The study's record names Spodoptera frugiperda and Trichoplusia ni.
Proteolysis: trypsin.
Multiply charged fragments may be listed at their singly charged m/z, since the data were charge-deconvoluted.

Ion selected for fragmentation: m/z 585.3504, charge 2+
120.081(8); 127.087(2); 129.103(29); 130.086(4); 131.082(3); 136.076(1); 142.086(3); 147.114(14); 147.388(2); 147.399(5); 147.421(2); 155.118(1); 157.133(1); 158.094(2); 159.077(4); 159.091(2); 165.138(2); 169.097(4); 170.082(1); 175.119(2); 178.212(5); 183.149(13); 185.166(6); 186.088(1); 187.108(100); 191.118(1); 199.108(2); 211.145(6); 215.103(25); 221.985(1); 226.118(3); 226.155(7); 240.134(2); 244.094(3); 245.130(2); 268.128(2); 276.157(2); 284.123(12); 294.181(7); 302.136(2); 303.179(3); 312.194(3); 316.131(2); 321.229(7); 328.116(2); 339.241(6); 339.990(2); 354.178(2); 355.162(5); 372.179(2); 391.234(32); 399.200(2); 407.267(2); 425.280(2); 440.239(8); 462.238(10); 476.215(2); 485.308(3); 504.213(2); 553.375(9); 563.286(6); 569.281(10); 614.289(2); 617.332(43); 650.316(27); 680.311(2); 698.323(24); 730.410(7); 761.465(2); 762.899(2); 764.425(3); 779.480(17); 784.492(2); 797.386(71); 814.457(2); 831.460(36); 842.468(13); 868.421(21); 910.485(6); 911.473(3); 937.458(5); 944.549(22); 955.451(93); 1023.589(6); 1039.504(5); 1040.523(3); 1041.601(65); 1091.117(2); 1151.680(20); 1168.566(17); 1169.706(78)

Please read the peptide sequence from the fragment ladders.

Since the precursor at m/z 585.3504 has charge 2+, its neutral mass is 1168.686 Da.

From a start of water plus a proton (19.018), the y ions read from the C-terminal end:
y1 147.114: +128.096 = K
y2 294.181: +147.067 = F
y3 391.234: +97.053 = P
y5 617.332: +226.098 = a gap consistent with E + P
y6 730.410: +113.078 = L/I
y7 831.460: +101.050 = T
y8 944.549: +113.089 = L/I
y9 1041.601: +97.052 = P
From: last y ion; to: whole peptide (MH+); difference: 128.09 = K

b ladder from the N-terminus, baseline proton = 1.007:
b2 226.155: +225.148 = a gap consistent with K + P
b3 339.241: +113.086 = L/I
b5 553.375: +214.134 = a gap consistent with L/I + T
b7 779.480: +226.105 = a gap consistent with E + P
b9 1023.589: +244.109 = a gap consistent with F + P, or L/I + M
Subtract the last b ion from the whole peptide (MH+, less water): 128.09 = K

Putting the steps together: KPLTL[gap 226.105]PFK. This is not a full sequence. Mass does not tell L from I, so L stands for either.

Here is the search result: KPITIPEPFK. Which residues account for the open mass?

- PE: calculated 226.095, observed 226.105
The peptide's calculated mass is 1168.686 Da.

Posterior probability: 0.99
Annotation:
120.08 → Imm-F
129.10 → y1-18
130.09 → y1-17
147.11 → y1
226.16 → b2
294.18 → y2
312.19 → int. PIT
321.23 → b3-18
339.24 → b3
391.23 → y3
425.28 → int. PITI
553.38 → b5
617.33 → y5
730.41 → y6
761.47 → b7-18
779.48 → b7
831.46 → y7
944.55 → y8
1023.59 → b9
1041.60 → y9